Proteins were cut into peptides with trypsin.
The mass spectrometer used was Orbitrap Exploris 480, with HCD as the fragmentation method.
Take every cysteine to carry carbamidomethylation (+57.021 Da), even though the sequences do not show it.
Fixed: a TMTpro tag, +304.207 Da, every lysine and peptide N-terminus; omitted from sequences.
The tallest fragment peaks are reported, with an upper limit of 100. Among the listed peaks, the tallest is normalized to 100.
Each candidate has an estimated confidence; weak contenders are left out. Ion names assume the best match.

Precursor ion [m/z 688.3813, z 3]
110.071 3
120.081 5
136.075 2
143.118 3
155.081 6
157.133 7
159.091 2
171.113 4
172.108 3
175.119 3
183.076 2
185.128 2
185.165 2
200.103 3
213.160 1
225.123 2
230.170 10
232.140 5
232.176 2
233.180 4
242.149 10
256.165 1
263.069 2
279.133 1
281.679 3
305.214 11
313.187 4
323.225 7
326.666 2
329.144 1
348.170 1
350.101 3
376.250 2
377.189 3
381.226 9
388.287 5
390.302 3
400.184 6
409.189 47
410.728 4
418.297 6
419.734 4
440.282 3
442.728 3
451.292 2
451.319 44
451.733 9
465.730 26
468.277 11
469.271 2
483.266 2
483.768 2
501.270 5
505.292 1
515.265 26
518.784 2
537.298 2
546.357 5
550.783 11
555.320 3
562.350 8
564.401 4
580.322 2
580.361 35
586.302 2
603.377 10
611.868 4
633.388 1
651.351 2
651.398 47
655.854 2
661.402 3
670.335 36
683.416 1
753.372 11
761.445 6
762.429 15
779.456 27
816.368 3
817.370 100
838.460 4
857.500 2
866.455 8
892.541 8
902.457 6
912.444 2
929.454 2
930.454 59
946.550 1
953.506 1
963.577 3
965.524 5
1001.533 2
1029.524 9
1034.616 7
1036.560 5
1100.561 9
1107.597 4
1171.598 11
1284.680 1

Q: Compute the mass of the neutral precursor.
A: From (m/z − 1.00728) × 3 we get 2062.122 Da.

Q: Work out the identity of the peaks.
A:
136.075  imm Y
143.118  int(VA-CO)
157.133  int(AI-CO)
171.113  int(VA)
172.108  int(QA-CO)
185.128  int(AI)
185.165  int(IV-CO)
200.103  int(QA)
213.160  int(IV)
242.149  int(IQ)
256.165  int(AAI)
263.069  int(DM(+15.99))
281.679  y2-H2O 2+
305.214  intact tag
313.187  int(AIQ)
329.144  int(QAE)
350.101  int(SDM(+15.99))
381.226  y4-H2O 2+
440.282  a1
451.319  y1
468.277  b1
537.298  b2-H2O
562.350  y2-H2O
580.361  y2
633.388  y3-H2O
651.398  y3
670.335  b3
753.372  b4-CH4SO
761.445  y4-H2O
762.429  y4-NH3
779.456  y4
817.370  b4
866.455  b5-CH4SO
892.541  y5
902.457  a5
912.444  b5-H2O
930.454  b5
946.550  y6-NH3
963.577  y6
965.524  b6-CH4SO
1001.533  a6
1029.524  b6
1034.616  y7
1036.560  b7-CH4SO
1100.561  b7
1107.597  b8-CH4SO
1171.598  b8
1284.680  b9

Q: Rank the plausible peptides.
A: YSDM(+15.99)IVAAIQAEK
Estimated confidence: 99%

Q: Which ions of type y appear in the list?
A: y1, y2, y3, y4, y5, y6 and y7.